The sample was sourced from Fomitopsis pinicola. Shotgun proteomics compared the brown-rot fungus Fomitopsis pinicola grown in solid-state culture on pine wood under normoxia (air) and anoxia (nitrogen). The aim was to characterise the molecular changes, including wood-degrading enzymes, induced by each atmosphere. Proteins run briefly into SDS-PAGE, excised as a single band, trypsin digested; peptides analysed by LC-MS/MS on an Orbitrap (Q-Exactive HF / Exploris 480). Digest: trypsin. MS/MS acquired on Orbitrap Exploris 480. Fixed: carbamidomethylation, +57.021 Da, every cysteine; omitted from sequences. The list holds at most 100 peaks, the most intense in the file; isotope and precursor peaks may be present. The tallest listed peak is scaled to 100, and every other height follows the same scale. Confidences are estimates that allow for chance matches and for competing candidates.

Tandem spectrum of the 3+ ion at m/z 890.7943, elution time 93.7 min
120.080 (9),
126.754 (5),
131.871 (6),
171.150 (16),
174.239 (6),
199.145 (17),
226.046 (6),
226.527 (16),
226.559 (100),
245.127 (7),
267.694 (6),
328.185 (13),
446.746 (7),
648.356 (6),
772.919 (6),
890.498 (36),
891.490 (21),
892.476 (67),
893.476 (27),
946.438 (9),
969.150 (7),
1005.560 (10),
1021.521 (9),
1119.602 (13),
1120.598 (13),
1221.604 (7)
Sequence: VVEYSAAKEFADQLNIPFLETSAK
ID confidence: 90%
PTMs: none; Formula: C122H188N28O39; Precursor error: +0.8 ppm; Explained intensity: 46%; Bond coverage: 6 of 23; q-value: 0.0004; Order not shown by the fragments: Y4-L14, P17-F18, L19-K24
What each peak is: imm F (120.080) | a2 (171.150) | b2 (199.145) | int(PF) (245.127) | b3 (328.185) | y8(2+) (446.746) | y6 (648.356) | y8 (892.476) | y8+i (893.476) | y9 (1005.560) | y10 (1119.602) | y10+i (1120.598)